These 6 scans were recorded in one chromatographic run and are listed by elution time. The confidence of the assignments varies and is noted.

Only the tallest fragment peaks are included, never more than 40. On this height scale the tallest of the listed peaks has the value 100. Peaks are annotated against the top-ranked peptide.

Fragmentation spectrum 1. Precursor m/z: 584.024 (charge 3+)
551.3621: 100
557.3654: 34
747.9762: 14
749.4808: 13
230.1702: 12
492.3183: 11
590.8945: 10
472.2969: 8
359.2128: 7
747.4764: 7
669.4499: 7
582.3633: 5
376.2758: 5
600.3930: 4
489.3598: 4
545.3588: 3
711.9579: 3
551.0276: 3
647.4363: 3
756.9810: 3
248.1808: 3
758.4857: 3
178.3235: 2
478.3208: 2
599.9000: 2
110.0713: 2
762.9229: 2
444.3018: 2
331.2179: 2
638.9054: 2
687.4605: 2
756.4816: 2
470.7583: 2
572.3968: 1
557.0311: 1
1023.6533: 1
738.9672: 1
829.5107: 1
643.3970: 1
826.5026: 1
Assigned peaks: 376.28 [y1], 489.36 [y2], 359.21 [b1], 472.30 [b2], 492.32 [b5 2+], 572.40 [y3-H3PO4], 669.45 [y4-H3PO4], 590.89 [y7-H3PO4 2+], 647.44 [y8-H3PO4 2+], 582.36 [b7-H3PO4 2+], 638.91 [b8-H3PO4 2+], 331.22 [a1], 444.30 [a2], 551.36 [prec-H3PO4 3+], 230.17 [intact tag]
Plausible peptides:
  (tmt)-ELPGK(tmt)PT(ph)IK(tmt), probability 0.99

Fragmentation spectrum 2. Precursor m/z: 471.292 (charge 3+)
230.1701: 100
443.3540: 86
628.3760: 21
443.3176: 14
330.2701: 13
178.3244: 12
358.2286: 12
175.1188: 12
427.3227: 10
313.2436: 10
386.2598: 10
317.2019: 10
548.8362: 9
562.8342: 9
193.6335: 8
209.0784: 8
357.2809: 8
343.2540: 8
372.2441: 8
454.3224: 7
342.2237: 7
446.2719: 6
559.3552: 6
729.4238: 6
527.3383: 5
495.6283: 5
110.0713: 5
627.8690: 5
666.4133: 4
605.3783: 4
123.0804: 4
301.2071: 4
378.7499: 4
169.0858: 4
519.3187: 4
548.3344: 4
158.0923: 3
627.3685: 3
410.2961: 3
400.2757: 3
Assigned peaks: 175.12 [y1], 446.27 [y4], 559.36 [y5], 628.38 [y6], 729.42 [y7], 548.33 [y10 2+], 317.20 [b1], 527.34 [b3], 342.22 [b4 2+], 519.32 [b8 2+], 562.83 [b9 2+], 158.09 [y1-NH3], 666.41 [b4-NH3], 386.26 [a2], 230.17 [intact tag]
Plausible peptides:
  (tmt)-SPLRTS(-h2o)LASLR, probability 0.85

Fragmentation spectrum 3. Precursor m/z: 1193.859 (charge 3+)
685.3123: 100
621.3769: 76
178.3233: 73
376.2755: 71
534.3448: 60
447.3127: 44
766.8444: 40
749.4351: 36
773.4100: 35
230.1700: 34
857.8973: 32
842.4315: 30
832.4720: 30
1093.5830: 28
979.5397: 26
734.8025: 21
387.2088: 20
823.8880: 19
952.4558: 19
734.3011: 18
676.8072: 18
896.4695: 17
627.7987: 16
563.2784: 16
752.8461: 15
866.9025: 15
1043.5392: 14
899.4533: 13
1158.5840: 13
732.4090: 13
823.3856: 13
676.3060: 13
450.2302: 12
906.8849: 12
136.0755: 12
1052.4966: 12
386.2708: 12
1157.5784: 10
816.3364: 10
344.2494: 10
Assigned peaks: 376.28 [y1], 447.31 [y2], 534.34 [y3], 621.38 [y4], 749.44 [y5], 896.47 [y6], 1043.54 [y7], 1157.58 [y8], 386.27 [b1], 773.41 [b6], 387.21 [b6 2+], 734.30 [b12 2+], 732.41 [y5-NH3], 832.47 [y6-CH4SO], 979.54 [y7-CH4SO], 1093.58 [y8-CH4SO], 842.43 [b7-H3PO4], 899.45 [b8-H3PO4], 450.23 [b8-H3PO4 2+], 563.28 [b10-H3PO4 2+], 627.80 [b11-H3PO4 2+], 685.31 [b12-H3PO4 2+], 766.84 [b13-H3PO4 2+], 823.39 [b14-H3PO4 2+], 866.90 [b15-H3PO4 2+], 906.88 [b15-H2O 2+], 136.08 [Y immonium], 230.17 [intact tag], 734.80 [b12 2+ iso1], 823.89 [b14-H3PO4 2+ iso1], 1158.58 [y8 iso1]
Plausible peptides:
  (tmt)-RGTGGDS(ph)GPEEDYLSLGAEAC(mmts)NFM(ox)QSSAK(tmt) with an M+2 precursor, probability 0.85
  (tmt)-RGTGGDS(ph)GPEEDYLSLGAEAC(mmts)N(deam)FM(ox)QSSAK(tmt) with an M+1 precursor, probability 0.10

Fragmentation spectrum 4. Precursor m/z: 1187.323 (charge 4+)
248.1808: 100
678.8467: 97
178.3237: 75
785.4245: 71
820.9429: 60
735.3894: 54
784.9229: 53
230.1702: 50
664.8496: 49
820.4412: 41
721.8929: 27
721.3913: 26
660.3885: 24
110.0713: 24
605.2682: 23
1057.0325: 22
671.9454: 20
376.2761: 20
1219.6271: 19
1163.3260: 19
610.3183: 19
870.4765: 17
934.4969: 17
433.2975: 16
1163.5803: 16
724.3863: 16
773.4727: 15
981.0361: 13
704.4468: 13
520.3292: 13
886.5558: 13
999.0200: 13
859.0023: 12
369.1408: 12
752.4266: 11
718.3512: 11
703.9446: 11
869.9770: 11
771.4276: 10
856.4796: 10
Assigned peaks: 376.28 [y1], 433.30 [y2], 520.33 [y3], 724.39 [y5], 703.94 [y9 2+], 660.39 [y5-CH4SO], 773.47 [y6-CH4SO], 820.44 [y6-NH3], 886.56 [y7-CH4SO], 671.95 [y9-CH4SO 2+], 110.07 [H immonium], 230.17 [intact tag], 704.45 [y9 2+ iso1]
Plausible peptides:
  (tmt)-C(mmts)GSGPVHISGQHLVAVEEDAESEDEDEEDVK(tmt)LLGM(ox)SGK(tmt) with an M+1 precursor, probability 0.55

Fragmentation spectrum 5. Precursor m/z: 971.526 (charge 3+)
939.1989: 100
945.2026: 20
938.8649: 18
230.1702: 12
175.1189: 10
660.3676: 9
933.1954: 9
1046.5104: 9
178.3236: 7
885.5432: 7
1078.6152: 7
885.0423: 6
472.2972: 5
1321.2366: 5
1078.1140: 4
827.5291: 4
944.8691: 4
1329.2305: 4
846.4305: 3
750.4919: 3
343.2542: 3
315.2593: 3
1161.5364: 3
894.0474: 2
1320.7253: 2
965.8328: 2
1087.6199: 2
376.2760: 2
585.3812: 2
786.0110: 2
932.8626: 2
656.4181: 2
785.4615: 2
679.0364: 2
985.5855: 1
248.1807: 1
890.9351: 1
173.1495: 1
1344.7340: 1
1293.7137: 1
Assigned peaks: 175.12 [y1], 343.25 [b1], 472.30 [b2], 585.38 [b3], 656.42 [b4], 785.46 [b5], 750.49 [b7 2+], 786.01 [b8 2+], 827.53 [b9-H3PO4 2+], 885.04 [b10-H3PO4 2+], 1078.11 [b14-H3PO4 2+], 315.26 [a1], 230.17 [intact tag], 885.54 [b10-H3PO4 2+ iso1], 1078.62 [b14-H3PO4 2+ iso1]
Plausible peptides:
  (tmt)-LELAEK(tmt)K(tmt)AT(ph)DAEADVASLNR with an M+1 precursor, probability 0.90

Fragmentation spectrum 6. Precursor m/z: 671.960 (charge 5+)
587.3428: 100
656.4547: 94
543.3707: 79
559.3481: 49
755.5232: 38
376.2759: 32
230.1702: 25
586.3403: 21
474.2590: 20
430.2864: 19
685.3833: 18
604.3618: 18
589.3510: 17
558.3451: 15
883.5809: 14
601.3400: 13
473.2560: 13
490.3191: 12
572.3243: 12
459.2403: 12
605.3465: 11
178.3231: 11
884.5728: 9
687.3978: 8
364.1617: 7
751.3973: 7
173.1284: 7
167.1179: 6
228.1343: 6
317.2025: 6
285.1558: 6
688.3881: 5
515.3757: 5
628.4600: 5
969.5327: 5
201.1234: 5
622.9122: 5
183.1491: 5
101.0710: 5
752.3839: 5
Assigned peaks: 376.28 [y1], 490.32 [y2], 604.36 [y3], 473.26 [y6 2+], 317.20 [b1], 430.29 [b2], 543.37 [b3], 656.45 [b4], 755.52 [b5], 883.58 [b6], 515.38 [a3], 628.46 [a4], 173.13 [int(SI-CO)], 201.12 [int(SI)], 228.13 [int(VQ)], 101.07 [Q immonium], 230.17 [intact tag]
Plausible peptides:
  (tmt)-SLLIVQMGPQEENLMIQSIGN(-nh3)IMNNK(tmt), probability 0.10
  (tmt)-SLLIVQMGPQEEN(-nh3)LMIQSIGNIMNNK(tmt), probability 0.10
  (tmt)-SLLIVQMGPQ(-nh3)EENLMIQSIGNIMNNK(tmt), probability 0.05
  (tmt)-SLLIVQMGPQEENLMIQ(-nh3)SIGNIMNNK(tmt), probability 0.05

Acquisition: The sample was sourced from Mus musculus. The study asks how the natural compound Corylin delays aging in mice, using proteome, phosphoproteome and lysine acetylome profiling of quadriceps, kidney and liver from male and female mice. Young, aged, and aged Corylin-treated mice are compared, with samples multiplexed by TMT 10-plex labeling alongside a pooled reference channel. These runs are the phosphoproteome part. Conditions of this sample: strain: C57BL/6J; material: quadriceps muscle; extract: TiO2 phosphopeptide enrichment (acetyl-lysine flow-through); sex: male; mixed groups: young, aged, aged + Corylin, pooled reference. The proteins underwent trypsin digestion. Run on Orbitrap Fusion Lumos.